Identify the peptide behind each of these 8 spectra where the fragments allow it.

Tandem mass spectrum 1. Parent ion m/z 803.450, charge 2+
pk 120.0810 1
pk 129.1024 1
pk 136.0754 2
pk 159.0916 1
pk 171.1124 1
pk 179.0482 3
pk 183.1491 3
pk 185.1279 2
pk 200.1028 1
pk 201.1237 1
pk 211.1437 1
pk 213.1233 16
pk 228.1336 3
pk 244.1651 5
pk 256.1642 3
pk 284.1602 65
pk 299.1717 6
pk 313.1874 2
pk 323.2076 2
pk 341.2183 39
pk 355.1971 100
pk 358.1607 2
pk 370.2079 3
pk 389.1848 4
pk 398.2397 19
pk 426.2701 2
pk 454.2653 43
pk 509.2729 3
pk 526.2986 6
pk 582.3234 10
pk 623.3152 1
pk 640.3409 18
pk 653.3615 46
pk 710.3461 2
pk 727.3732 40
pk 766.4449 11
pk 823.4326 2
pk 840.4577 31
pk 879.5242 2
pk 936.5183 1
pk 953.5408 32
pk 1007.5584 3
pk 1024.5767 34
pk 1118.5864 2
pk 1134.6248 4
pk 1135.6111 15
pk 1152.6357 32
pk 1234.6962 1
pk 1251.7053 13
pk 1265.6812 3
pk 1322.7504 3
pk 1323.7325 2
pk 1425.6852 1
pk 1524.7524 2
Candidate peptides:
* (fo)-ALAAVQALLSNQGPPK [strong, 90%]
Calculated monoisotopic mass: 1604.8886 Da
Explained intensity: 96%
What each peak is:
mz,ion
244.1651,y(2)
341.2183,y(3)
398.2397,y(4)
526.2986,y(5)
640.3409,y(6)
727.3732,y(7)
840.4577,y(8)
953.5408,y(9)
1024.5767,y(10)
1152.6357,y(11)
1251.7053,y(12)
1322.7504,y(13)
213.1233,b(2)
284.1602,b(3)
355.1971,b(4)
454.2653,b(5)
582.3234,b(6)
653.3615,b(7)
766.4449,b(8)
879.5242,b(9)
1265.6812,b(13)
129.1024,y(1)-H2O
323.2076,y(3)-H2O
509.2729,y(5)-NH3
623.3152,y(6)-NH3
710.3461,y(7)-NH3
823.4326,y(8)-NH3
936.5183,y(9)-NH3
1007.5584,y(10)-NH3
1134.6248,y(11)-H2O
1135.6111,y(11)-NH3
185.1279,a(2)
256.1642,a(3)
426.2701,a(5)
171.1124,int AV
200.1028,int QA
201.1237,int LS
228.1336,int VQ
299.1717,int AVQ
313.1874,int QAL
370.2079,int AAVQ

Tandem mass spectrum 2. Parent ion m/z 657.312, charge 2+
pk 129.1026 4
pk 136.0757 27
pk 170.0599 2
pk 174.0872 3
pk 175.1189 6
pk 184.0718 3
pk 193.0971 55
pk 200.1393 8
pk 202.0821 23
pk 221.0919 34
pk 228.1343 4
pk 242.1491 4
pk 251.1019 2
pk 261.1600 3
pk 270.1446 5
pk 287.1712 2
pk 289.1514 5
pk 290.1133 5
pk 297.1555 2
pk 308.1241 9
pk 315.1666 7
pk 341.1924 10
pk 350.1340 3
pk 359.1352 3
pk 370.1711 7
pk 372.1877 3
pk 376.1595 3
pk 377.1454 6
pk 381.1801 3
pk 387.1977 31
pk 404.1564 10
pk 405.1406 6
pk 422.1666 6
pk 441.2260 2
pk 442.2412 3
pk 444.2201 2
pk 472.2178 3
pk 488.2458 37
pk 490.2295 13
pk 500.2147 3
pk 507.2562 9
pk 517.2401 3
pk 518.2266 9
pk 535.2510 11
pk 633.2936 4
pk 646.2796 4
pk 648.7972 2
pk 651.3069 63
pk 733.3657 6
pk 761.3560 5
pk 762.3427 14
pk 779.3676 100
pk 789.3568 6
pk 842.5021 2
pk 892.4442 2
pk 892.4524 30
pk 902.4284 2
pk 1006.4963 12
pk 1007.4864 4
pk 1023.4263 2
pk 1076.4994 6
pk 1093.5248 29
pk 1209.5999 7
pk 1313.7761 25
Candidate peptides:
* GYSNIQYTPS(fo)R [strong, 90%]
Calculated monoisotopic mass: 1312.6048 Da
Explained intensity: 84%
What each peak is:
mz,ion
175.1189,y(1)
387.1977,y(3)
488.2458,y(4)
651.3069,y(5)
779.3676,y(6)
892.4524,y(7)
1006.4963,y(8)
1093.5248,y(9)
221.0919,b(2)
308.1241,b(3)
422.1666,b(4)
535.2510,b(5)
370.1711,y(3)-NH3
633.2936,y(5)-H2O
761.3560,y(6)-H2O
762.3427,y(6)-NH3
381.1801,y(6)-H2O 2+
1076.4994,y(9)-NH3
290.1133,b(3)-H2O
404.1564,b(4)-H2O
405.1406,b(4)-NH3
517.2401,b(5)-H2O
518.2266,b(5)-NH3
646.2796,b(6)-NH3
193.0971,a(2)
507.2562,a(5)
648.7972,prec-NH3 2+
174.0872,int SN-CO
184.0718,int SN-H2O
200.1393,int NI-CO
202.0821,int SN
228.1343,int NI
242.1491,int IQ
251.1019,int YS
297.1555,int SNI-H2O
315.1666,int SNI
490.2295,int QYTP
136.0757,immonium Y

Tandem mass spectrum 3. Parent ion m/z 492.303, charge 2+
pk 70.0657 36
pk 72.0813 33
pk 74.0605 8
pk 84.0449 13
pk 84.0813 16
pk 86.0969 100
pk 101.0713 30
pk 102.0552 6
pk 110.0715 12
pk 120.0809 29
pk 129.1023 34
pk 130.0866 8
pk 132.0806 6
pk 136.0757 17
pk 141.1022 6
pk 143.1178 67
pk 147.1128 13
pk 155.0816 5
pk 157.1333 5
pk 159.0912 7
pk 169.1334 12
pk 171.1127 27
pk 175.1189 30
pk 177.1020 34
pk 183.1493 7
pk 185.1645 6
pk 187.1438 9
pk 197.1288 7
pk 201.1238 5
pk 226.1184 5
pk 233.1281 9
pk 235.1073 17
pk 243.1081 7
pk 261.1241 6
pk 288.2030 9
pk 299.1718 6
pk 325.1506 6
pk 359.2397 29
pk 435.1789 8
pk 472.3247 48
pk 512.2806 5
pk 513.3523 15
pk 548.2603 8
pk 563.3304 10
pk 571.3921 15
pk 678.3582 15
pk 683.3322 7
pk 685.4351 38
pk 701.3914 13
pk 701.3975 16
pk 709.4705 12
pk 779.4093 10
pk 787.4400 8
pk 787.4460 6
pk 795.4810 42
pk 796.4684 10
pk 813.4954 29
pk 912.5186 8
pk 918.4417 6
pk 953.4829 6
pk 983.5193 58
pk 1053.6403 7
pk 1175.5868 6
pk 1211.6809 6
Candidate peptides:
* GIQNVLALR [very strong, 99%]
Calculated monoisotopic mass: 982.5924 Da
Explained intensity: 45%
What each peak is:
mz,ion
175.1189,y(1)
288.2030,y(2)
359.2397,y(3)
472.3247,y(4)
571.3921,y(5)
685.4351,y(6)
813.4954,y(7)
171.1127,b(2)
299.1718,b(3)
512.2806,b(5)
796.4684,y(7)-NH3
143.1178,a(2)
243.1081,int QN
72.0813,immonium V
84.0449,immonium Q-NH3
86.0969,immonium L/I
101.0713,immonium Q

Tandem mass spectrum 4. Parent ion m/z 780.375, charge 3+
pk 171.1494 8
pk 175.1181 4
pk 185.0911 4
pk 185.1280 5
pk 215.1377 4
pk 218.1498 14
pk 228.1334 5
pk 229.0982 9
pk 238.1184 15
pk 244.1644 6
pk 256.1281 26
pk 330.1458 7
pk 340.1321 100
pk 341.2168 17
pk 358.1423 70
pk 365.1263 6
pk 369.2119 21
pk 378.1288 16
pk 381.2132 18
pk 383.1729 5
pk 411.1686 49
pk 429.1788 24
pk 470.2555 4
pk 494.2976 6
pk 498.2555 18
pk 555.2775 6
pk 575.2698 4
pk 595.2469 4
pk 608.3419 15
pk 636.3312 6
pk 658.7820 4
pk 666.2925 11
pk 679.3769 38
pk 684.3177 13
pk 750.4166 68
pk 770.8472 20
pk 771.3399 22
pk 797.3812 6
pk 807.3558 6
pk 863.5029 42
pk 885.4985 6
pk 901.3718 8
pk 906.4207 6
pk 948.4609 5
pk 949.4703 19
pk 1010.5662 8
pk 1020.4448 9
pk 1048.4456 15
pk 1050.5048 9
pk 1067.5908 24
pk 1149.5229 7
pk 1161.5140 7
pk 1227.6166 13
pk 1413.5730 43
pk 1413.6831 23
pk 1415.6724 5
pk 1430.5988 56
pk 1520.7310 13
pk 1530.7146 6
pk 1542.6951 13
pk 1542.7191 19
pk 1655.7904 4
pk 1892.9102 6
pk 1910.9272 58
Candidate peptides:
* C(pyrocam)LTAPSAIEGEC(cam)GFLAANLYAK [moderate, 70%]
* another sequence or form [very weak, 30%]
What each peak is:
mz,ion
218.1498,y(2)
381.2132,y(3)
494.2976,y(4)
608.3419,y(5)
679.3769,y(6)
750.4166,y(7)
863.5029,y(8)
1010.5662,y(9)
1067.5908,y(10)
1227.6166,y(11)
1413.6831,y(13)
1542.7191,y(14)
1910.9272,y(18)
358.1423,b(3)
429.1788,b(4)
797.3812,b(8)
1892.9102,y(18)-H2O
340.1321,b(3)-H2O
411.1686,b(4)-H2O
595.2469,b(6)-H2O
666.2925,b(7)-H2O
229.0982,a(2)
330.1458,a(3)
185.0911,int PS
185.1280,int AI
215.1377,int LT
228.1334,int NL
238.1184,int APS-H2O
256.1281,int APS
365.1263,int C(cam)GF
369.2119,int PSAI
498.2555,int PSAIE
555.2775,int PSAIEG

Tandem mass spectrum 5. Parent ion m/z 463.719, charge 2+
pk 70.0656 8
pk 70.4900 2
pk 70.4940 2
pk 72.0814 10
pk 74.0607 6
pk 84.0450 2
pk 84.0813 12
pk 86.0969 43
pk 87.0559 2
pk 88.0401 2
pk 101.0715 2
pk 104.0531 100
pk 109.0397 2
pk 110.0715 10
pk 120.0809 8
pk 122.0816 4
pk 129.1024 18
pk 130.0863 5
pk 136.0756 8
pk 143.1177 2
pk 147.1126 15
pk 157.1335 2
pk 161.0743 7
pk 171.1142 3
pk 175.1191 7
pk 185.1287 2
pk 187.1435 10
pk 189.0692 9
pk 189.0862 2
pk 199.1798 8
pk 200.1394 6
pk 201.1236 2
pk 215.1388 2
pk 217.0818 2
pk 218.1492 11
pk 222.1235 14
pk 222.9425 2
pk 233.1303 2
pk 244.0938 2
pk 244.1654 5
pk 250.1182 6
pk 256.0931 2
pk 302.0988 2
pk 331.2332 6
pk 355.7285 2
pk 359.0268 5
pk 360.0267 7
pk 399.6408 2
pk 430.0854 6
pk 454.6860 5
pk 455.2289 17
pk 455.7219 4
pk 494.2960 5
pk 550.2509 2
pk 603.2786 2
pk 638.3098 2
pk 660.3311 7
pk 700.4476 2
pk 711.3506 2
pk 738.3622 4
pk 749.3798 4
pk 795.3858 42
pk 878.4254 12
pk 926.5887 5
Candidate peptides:
* MGS(fo)EYLAK [strong, 90%]
Calculated monoisotopic mass: 925.4215 Da
Explained intensity: 59%
What each peak is:
mz,ion
147.1126,y(1)
218.1492,y(2)
331.2332,y(3)
494.2960,y(4)
738.3622,y(6)
795.3858,y(7)
189.0692,b(2)
129.1024,y(1)-H2O
130.0863,y(1)-NH3
200.1394,y(2)-H2O
201.1236,y(2)-NH3
161.0743,a(2)
157.1335,int LA-CO
185.1287,int LA
302.0988,int GS(fo)E
84.0450,immonium E-H2O
84.0813,immonium K-NH3
86.0969,immonium L/I
104.0531,immonium M
136.0756,immonium Y

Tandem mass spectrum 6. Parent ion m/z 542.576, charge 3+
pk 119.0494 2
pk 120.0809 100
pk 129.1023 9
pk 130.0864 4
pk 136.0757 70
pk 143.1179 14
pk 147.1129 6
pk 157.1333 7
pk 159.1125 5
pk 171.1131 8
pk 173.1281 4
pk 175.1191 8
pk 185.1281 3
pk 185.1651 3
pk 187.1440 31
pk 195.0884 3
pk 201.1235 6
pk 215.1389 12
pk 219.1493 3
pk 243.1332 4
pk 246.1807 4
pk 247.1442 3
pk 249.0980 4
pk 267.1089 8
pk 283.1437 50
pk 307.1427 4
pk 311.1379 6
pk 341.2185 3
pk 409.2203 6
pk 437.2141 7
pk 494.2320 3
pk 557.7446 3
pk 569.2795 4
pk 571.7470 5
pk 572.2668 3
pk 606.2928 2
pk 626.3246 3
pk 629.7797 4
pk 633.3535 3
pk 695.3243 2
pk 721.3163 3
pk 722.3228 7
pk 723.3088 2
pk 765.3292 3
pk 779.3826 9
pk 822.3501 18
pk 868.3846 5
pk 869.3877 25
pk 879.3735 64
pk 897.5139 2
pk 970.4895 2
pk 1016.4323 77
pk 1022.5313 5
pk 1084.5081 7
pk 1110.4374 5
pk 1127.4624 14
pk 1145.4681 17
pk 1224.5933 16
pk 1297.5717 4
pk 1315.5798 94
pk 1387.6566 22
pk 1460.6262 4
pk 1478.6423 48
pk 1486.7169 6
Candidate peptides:
* FYGIEHGGGYD(-h2o)SWR [moderate, 80%]
* FYGIEHGGGYDS(-h2o)WR [very weak, 5%]
* another sequence or form [very weak, 15%]
Same sequence; the site is what is uncertain.
What each peak is for the leading candidate:
mz,ion
175.1191,y(1)
765.3292,y(6)
822.3501,y(7)
879.3735,y(8)
1016.4323,y(9)
1145.4681,y(10)
629.7797,y(11) 2+
1315.5798,y(12)
1478.6423,y(13)
311.1379,b(2)
1127.4624,y(10)-H2O
1297.5717,y(12)-H2O
1460.6262,y(13)-H2O
283.1437,a(2)
143.1179,int GI-CO
171.1131,int GI
195.0884,int HG
215.1389,int IE-CO
243.1332,int IE
249.0980,int EH-H2O
267.1089,int EH
437.2141,int GIEH
120.0809,immonium F
136.0757,immonium Y

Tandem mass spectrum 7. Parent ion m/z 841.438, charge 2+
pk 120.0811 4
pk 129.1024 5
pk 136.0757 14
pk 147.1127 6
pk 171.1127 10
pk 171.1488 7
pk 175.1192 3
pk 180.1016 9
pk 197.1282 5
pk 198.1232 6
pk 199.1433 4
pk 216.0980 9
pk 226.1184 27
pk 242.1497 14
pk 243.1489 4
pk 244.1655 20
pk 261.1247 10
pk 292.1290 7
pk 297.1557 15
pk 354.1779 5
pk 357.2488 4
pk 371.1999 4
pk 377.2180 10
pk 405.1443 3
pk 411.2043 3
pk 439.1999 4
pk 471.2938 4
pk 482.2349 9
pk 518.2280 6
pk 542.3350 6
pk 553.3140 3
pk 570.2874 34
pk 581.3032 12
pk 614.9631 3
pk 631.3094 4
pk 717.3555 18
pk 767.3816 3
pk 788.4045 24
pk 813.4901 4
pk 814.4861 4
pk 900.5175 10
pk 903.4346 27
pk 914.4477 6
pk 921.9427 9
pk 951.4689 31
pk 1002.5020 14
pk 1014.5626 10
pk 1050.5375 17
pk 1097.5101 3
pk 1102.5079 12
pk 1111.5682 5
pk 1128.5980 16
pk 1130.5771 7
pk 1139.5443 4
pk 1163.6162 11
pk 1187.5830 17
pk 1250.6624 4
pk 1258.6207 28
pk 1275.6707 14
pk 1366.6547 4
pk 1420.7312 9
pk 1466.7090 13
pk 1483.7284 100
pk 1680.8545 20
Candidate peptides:
* VVPQAGQVWFPD(-h2o)SAAK [moderate, 80%]
* VVPQAGQVWFPDS(-h2o)AAK [very weak, 5%]
* another sequence or form [very weak, 15%]
Same sequence; the site is what is uncertain.
What each peak is for the leading candidate:
mz,ion
147.1127,y(1)
570.2874,y(6)
717.3555,y(7)
903.4346,y(8)
1002.5020,y(9)
1187.5830,y(11)
1258.6207,y(12)
1483.7284,y(14)
199.1433,b(2)
129.1024,y(1)-H2O
1466.7090,y(14)-NH3
171.1488,a(2)
297.1557,int PQA
354.1779,int PQAG
482.2349,int PQAGQ
581.3032,int PQAGQV
120.0811,immonium F

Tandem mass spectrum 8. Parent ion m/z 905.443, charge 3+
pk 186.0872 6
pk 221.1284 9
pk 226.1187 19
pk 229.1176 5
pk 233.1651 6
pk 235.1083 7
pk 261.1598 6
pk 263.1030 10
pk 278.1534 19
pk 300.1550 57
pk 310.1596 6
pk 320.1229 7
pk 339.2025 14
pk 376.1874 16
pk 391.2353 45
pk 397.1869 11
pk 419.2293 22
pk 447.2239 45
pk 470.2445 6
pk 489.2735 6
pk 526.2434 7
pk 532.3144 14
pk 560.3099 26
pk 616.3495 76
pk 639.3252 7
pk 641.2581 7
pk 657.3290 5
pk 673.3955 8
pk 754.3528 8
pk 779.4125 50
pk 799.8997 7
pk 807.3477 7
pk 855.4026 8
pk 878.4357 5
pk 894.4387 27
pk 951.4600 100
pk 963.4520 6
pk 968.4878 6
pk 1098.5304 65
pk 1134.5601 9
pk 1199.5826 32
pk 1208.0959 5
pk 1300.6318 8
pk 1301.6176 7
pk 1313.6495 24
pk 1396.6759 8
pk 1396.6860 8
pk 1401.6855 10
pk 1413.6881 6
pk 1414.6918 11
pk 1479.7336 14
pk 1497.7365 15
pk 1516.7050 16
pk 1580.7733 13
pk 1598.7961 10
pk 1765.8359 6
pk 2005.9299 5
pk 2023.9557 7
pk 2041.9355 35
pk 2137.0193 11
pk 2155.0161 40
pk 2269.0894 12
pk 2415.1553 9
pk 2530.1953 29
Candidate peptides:
* ALDFILGW(diox)HLDTTTFGDYPQIMK [strong, 85%]
* another sequence or form [very weak, 15%]
Calculated monoisotopic mass: 2713.3098 Da
Explained intensity: 85%
What each peak is:
mz,ion
278.1534,y(2)
391.2353,y(3)
616.3495,y(5)
779.4125,y(6)
894.4387,y(7)
951.4600,y(8)
1098.5304,y(9)
1199.5826,y(10)
1300.6318,y(11)
1401.6855,y(12)
1516.7050,y(13)
2041.9355,y(17)
2155.0161,y(18)
1134.5601,y(19) 2+
2415.1553,y(20)
1208.0959,y(20) 2+
2530.1953,y(21)
300.1550,b(3)
447.2239,b(4)
560.3099,b(5)
673.3955,b(6)
1313.6495,b(11)
657.3290,b(11) 2+
1414.6918,b(12)
2137.0193,y(18)-H2O
1396.6860,b(12)-H2O
1497.7365,b(13)-H2O
1598.7961,b(14)-H2O
799.8997,b(14)-H2O 2+
419.2293,a(4)
532.3144,a(5)
226.1187,int PQ
229.1176,int LD
233.1651,int FI-CO
235.1083,int DF-CO
261.1598,int FI
263.1030,int DF
320.1229,int FGD
339.2025,int PQI
376.1874,int LDF
470.2445,int PQIM
489.2735,int LDFI
526.2434,int LGW(diox)H

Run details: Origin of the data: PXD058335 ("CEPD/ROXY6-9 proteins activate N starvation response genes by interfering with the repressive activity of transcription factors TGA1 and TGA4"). Material from Arabidopsis thaliana was analysed. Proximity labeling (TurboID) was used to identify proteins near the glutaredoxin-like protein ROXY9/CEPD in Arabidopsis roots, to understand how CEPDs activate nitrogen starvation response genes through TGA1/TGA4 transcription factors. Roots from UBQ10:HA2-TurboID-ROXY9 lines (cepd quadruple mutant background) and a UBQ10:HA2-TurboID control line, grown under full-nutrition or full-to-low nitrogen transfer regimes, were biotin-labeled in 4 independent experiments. Cleaved with trypsin. Mass spectrometer used: Q Exactive HF. These are deconvoluted peaks, so an ion of higher charge, the precursor included, can appear at its 1+ m/z.